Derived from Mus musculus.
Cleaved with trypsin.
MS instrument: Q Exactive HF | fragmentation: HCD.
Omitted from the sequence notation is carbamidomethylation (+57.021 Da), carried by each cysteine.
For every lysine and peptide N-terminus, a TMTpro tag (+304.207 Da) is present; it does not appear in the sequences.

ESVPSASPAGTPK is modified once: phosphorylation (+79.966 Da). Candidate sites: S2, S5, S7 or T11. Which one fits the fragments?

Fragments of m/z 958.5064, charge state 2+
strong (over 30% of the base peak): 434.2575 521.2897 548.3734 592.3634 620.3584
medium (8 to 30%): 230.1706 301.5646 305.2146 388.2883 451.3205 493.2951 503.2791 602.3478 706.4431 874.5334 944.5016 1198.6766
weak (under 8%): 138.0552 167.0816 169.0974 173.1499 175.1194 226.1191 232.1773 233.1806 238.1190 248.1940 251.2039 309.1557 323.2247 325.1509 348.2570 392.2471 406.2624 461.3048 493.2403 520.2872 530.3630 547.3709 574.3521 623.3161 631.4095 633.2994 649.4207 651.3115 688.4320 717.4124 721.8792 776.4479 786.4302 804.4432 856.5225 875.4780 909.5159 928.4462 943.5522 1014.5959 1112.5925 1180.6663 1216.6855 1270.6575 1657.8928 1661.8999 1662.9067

The modification is placed on S7, which gives ESVPSAS[Phospho]PAGTPK. When tested against b5 at 804.4432 and b6 at 875.4780, the placement at S7 holds and the placement at S5 does not. y3 at 649.4207, y4 at 706.4431 and y6 at 874.5334 will fit S7 but will not fit T11. S7 fits b2 at 521.2897, b3 at 620.3584 and b5 at 804.4432; the alternative, S2, fails to.

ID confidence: 99%
Fragment annotation:
* 548.3734 = y2
* 521.2897 = b2
* 620.3584 = b3
* 434.2575 = b1
* 592.3634 = a3
* 451.3205 = y1
* 602.3478 = b3-H2O
* 305.2146 = cleaved tag
* 503.2791 = b2-H2O
* 874.5334 = y6
* 944.5016 = b7-H3PO4
* 1198.6766 = y10-H3PO4
* 493.2951 = a2
* 706.4431 = y4
* 406.2624 = a1
* 688.4320 = y4-H2O
* 856.5225 = y6-H2O
* 649.4207 = y3
* 804.4432 = b5
* 530.3630 = y2-H2O
* 875.4780 = b6
* 1112.5925 = b9-H3PO4
* 1014.5959 = y8-H3PO4
* 943.5522 = y7-H3PO4
* 1270.6575 = b11-H3PO4
* 226.1191 = internal PAG
* 786.4302 = b5-H2O
* 631.4095 = y3-H2O
* 169.0974 = internal PA
* 776.4479 = a5
* 909.5159 = prec-H3PO4(2+)
* 717.4124 = b4